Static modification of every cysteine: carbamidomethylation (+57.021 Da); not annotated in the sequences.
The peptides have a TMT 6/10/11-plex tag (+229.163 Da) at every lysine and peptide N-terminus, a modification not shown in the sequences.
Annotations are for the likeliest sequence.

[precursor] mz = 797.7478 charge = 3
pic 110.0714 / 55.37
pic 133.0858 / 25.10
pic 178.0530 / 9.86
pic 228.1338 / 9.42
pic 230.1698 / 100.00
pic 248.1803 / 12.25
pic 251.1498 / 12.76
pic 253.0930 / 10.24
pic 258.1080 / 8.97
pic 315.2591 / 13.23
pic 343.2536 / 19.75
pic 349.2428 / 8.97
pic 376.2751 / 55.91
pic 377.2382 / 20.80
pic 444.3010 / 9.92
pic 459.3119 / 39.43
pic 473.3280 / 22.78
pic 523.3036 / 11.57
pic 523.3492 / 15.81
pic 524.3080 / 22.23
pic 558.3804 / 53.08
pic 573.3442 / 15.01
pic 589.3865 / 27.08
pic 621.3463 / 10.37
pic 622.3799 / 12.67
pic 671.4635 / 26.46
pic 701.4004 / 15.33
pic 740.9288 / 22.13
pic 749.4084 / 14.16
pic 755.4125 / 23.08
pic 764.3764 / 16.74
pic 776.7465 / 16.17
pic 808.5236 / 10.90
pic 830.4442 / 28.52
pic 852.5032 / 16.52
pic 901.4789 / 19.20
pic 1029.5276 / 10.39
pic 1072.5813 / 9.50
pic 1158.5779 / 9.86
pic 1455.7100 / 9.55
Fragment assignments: y1 = 376.2751, y2 = 523.3036, y3 = 622.3799, b1 = 343.2536, b2 = 444.3010, b3 = 573.3442, b4 = 701.4004, b5 = 830.4442, b6 = 901.4789, b7 = 1029.5276, b8 = 1158.5779, y2-CH4SO = 459.3119, y3-CH4SO = 558.3804, y4-CH4SO = 671.4635, y5-CH4SO = 808.5236, b11-CH4SO = 1455.7100, a1 = 315.2591, H immonium = 110.0714, intact tag = 230.1698
Peptide matches: {"ITEQEAQEM(ox)VDHLVM(ox)K": "99%"}
Mods: oxidation on M9 and oxidation on M15 | Elemental formula: C96[13C]8H173N23[15N]2O34S2 | Theoretical neutral mass: 2390.2227 Da | Intensity explained: 61% | Cleavages seen: 11 of 15 | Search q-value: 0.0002 | Order not shown by the fragments: M9-L13

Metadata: Digestion: trypsin.